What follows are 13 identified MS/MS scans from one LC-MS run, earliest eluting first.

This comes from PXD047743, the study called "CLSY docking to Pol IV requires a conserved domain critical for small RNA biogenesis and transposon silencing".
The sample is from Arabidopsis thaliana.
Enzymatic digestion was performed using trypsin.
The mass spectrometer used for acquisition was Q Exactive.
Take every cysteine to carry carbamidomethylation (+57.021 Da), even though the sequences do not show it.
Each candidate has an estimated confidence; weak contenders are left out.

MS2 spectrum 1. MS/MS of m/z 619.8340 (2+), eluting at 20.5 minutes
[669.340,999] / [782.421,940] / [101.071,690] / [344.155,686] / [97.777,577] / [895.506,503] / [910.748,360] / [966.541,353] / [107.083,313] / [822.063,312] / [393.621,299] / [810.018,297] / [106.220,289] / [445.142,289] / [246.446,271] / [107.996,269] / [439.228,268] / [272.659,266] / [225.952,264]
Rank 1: GSQAILGDRHGK
Estimated confidence: good
Next best: nothing close
Modified residues: none
Matched intensity: 54%
Peak annotations:
y6: 669.340
y7: 782.421
imm(Q): 101.071
b4: 344.155
y8: 895.506
y9: 966.541
b5-H2O: 439.228

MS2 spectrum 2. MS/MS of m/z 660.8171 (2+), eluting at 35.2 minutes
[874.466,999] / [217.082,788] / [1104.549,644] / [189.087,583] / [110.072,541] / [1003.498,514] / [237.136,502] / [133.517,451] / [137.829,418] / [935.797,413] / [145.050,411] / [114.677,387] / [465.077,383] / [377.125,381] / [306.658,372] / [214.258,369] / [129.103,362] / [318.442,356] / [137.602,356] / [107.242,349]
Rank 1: SETEAELEREK
Estimated confidence: good
Next best: nothing close
Modified residues: none
Matched intensity: 41%
Peak annotations:
y7: 874.466
b2: 217.082
y9: 1104.549
a2: 189.087
y8: 1003.498
y1-H2O: 129.103

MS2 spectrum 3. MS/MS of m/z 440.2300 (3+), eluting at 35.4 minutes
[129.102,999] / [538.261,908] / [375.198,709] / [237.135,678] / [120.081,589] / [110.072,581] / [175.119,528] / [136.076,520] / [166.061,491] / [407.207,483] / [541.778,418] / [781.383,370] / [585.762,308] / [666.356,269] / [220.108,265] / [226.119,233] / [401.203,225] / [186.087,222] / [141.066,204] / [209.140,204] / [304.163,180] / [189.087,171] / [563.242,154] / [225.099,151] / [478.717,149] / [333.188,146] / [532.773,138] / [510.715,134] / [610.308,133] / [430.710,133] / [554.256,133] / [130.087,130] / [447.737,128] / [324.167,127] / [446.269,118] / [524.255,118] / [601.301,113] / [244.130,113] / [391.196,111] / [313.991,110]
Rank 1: VHSTIDKYAER
Estimated confidence: firm
Next best: nothing close
Modified residues: none
Matched intensity: 59%
Peak annotations:
y4: 538.261
y3: 375.198
b2: 237.135
imm(H): 110.072
y1: 175.119
imm(Y): 136.076
b4-H2O: 407.207
y9++: 541.778
y6: 781.383
y5: 666.356
a2: 209.140
y2: 304.163
internal ST: 189.087
internal HS: 225.099
y9-H2O++: 532.773
y10++: 610.308
y7++: 447.737
b3: 324.167
y10-H2O++: 601.301
internal DK: 244.130
y6++: 391.196

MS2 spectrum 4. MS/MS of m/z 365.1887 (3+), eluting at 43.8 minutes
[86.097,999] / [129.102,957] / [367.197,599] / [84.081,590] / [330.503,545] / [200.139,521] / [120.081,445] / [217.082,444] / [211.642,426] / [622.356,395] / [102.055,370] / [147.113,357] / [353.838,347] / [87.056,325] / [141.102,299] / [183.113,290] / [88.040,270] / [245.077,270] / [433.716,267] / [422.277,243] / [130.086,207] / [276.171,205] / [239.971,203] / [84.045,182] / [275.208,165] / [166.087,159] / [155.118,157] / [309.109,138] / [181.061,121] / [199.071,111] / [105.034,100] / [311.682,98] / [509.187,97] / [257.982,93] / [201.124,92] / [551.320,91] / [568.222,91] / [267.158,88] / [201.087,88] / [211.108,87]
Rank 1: NLDEAEFKK
Estimated confidence: firm
Next best: nothing close
Modified residues: none
Matched intensity: 75%
From protein: Gamma carbonic anhydrase 3, mitochondrial (GAMMACA3, Q94AU7)
Peak annotations:
imm(L/I): 86.097
y1-H2O: 129.102
y6-H2O++: 367.197
imm(K-NH3): 84.081
a2: 200.139
imm(F): 120.081
internal DE-CO: 217.082
y3++: 211.642
y5: 622.356
imm(E): 102.055
y1: 147.113
a1: 87.056
imm(D): 88.040
internal DE: 245.077
y7++: 433.716
y3: 422.277
y1-NH3: 130.086
internal FK: 276.171
imm(E-H2O): 84.045
y2: 275.208
y5++: 311.682
y4: 551.320
y4-H2O++: 267.158
internal EA: 201.087
b2-NH3: 211.108

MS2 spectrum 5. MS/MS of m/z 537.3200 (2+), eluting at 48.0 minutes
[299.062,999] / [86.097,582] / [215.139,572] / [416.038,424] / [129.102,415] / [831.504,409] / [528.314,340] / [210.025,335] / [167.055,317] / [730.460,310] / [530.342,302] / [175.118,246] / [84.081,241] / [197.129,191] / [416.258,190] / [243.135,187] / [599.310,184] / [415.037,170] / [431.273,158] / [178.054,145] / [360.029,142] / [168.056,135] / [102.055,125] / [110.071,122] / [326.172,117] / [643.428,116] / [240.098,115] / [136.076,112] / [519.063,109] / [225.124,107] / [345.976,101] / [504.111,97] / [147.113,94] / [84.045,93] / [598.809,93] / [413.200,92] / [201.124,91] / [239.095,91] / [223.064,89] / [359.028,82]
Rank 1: ELTSLVQKR
Estimated confidence: firm
Next best: nothing close
Modified residues: none
Matched intensity: 48%
Peak annotations:
imm(L/I): 86.097
a2: 215.139
y7: 831.504
precursor-H2O++: 528.314
y6: 730.460
y4: 530.342
y1: 175.118
imm(K-NH3): 84.081
y7++: 416.258
b2: 243.135
y3: 431.273
a1: 102.055
b3-H2O: 326.172
y5: 643.428
b2-H2O: 225.124
imm(E-H2O): 84.045
b4-H2O: 413.200
internal SL: 201.124

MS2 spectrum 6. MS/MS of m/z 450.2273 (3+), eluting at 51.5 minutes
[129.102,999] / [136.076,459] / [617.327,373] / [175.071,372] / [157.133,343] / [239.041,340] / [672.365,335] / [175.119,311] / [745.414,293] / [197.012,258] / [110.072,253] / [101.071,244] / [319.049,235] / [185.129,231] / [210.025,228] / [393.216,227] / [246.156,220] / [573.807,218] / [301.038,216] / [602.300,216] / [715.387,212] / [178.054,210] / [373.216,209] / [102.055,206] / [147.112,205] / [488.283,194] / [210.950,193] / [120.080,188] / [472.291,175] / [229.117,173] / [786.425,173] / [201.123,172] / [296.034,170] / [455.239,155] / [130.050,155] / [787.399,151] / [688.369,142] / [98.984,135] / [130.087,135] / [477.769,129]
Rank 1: DSSSQVKELEAR
Estimated confidence: firm
Next best: nothing close
Modified residues: none
Matched intensity: 28%
Peak annotations:
y5: 617.327
a2: 175.071
y1: 175.119
y6: 745.414
imm(Q): 101.071
y2: 246.156
y10++: 573.807
y6++: 373.216
imm(E): 102.055
y4: 488.283
y8-H2O++: 477.769

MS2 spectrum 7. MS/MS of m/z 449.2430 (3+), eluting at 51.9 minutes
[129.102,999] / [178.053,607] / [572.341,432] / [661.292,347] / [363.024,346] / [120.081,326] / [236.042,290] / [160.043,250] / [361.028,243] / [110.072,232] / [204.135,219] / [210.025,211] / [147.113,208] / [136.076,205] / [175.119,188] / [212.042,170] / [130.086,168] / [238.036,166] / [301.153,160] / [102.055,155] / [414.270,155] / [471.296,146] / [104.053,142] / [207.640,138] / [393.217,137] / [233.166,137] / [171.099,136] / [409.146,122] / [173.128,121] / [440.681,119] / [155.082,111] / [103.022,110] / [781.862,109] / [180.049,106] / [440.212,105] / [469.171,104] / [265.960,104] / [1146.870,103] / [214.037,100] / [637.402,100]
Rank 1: GEMKGSAITGPIGK
Estimated confidence: good
Next best: nothing close
Modified residues: none
Matched intensity: 37%
Peak annotations:
y1-H2O: 129.102
y6: 572.341
b7: 661.292
y2: 204.135
y1: 147.113
y1-NH3: 130.086
imm(E): 102.055
y4: 414.270
y5: 471.296
imm(M): 104.053
y4++: 207.640

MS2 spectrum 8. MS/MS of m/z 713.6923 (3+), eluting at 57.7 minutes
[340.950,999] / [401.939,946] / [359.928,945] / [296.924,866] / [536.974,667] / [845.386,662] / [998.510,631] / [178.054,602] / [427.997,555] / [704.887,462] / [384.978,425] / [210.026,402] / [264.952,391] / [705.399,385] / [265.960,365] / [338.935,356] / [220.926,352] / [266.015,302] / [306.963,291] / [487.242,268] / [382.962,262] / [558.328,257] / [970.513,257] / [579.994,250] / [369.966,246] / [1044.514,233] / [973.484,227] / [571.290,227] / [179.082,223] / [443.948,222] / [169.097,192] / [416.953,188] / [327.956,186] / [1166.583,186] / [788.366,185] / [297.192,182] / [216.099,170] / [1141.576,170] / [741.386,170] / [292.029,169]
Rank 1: [Acetyl]-TTAARPTWAPAKGGNEQGGAR
Estimated confidence: good
Next best: nothing close
Modified residues: acetylation on the N-terminus
Matched intensity: 21%
Peak annotations:
y9: 845.386
b9: 998.510
y10++: 487.242
a9: 970.513
y11: 1044.514
y10: 973.484
y12++: 571.290
b11: 1166.583
y8: 788.366
y12: 1141.576
b7: 741.386

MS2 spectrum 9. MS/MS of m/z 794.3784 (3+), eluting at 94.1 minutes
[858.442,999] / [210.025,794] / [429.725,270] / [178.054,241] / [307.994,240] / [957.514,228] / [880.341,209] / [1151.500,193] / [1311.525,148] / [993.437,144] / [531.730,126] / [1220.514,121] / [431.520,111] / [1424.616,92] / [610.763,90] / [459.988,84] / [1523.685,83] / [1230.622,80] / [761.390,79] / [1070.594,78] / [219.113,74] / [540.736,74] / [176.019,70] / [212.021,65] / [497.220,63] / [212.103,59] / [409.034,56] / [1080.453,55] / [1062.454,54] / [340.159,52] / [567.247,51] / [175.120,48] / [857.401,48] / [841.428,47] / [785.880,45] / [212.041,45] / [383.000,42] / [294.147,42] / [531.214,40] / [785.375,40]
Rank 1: RGSDDFSDLSACIVPNESAGKR
Estimated confidence: good
Next best: nothing close
Modified residues: only the fixed ones
Matched intensity: 59%
Peak annotations:
y8: 858.442
y8++: 429.725
y9: 957.514
b8: 880.341
b11: 1151.500
b12: 1311.525
b9: 993.437
b10-H2O++: 531.730
b13: 1424.616
b14: 1523.685
y11: 1230.622
y7: 761.390
y10: 1070.594
b10++: 540.736
b9++: 497.220
internal PN: 212.103
b10: 1080.453
b10-H2O: 1062.454
b11-H2O++: 567.247
y1: 175.120
y8-NH3: 841.428
b5: 531.214

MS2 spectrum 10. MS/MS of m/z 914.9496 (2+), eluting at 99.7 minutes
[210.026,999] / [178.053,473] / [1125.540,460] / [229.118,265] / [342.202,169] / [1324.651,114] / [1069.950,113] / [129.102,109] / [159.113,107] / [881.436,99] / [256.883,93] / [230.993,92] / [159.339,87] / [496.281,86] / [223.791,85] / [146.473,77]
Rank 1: DLLYAQPADSSTAYVSK
Estimated confidence: good
Next best: nothing close
Modified residues: none
Matched intensity: 32%
Peak annotations:
y11: 1125.540
b2: 229.118
b3: 342.202
y1-H2O: 129.102
y4: 496.281

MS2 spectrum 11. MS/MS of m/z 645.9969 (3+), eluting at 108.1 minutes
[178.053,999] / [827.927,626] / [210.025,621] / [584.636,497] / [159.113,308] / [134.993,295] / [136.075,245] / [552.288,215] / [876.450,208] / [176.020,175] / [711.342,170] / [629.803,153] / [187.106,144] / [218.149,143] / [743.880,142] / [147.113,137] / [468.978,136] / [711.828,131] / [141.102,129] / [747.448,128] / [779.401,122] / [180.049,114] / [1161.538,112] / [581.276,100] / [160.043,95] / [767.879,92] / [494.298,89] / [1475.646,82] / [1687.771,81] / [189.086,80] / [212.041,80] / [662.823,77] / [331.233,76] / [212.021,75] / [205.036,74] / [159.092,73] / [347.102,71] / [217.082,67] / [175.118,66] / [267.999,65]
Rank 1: [Acetyl]-AAPPASSSAREEFVYLAK
Estimated confidence: firm
Next best: nothing close
Modified residues: acetylation on the N-terminus
Matched intensity: 34%
Peak annotations:
y15++: 827.927
y16+++: 584.636
imm(Y): 136.075
y15+++: 552.288
y16++: 876.450
y2: 218.149
y13++: 743.880
y1: 147.113
y14++: 779.401
y4: 494.298
y3: 331.233

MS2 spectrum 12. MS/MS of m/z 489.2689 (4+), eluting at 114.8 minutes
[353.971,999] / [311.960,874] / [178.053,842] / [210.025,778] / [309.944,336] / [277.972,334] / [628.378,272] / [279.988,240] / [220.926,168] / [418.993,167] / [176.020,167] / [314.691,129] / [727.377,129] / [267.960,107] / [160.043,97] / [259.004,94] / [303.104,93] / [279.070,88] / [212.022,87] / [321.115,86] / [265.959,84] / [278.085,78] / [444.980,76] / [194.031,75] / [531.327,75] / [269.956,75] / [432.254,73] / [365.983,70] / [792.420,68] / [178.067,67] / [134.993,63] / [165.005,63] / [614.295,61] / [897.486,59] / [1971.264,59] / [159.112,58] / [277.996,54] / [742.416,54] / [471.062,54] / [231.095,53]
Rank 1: AGITEVHFLPFNPVEKR
Estimated confidence: good
Next best: nothing close
Modified residues: none
Matched intensity: 8%
Peak annotations:
y5: 628.378
y5++: 314.691
y4: 531.327
y3: 432.254
y6: 742.416

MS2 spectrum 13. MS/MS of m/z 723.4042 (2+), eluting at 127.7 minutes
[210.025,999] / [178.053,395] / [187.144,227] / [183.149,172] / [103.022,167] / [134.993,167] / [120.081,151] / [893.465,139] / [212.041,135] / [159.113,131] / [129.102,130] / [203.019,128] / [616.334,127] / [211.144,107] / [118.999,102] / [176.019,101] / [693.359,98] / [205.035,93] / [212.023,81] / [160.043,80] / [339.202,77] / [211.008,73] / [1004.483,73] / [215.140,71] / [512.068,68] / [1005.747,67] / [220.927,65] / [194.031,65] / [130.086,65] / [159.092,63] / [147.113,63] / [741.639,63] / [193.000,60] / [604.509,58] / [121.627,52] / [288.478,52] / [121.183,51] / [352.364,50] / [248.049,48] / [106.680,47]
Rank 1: TIPLQSLGIGFGDK
Estimated confidence: good
Next best: nothing close
Modified residues: none
Matched intensity: 19%
Peak annotations:
a2: 187.144
imm(F): 120.081
y1-H2O: 129.102
y12++: 616.334
y7: 693.359
b2: 215.140
y1-NH3: 130.086
y1: 147.113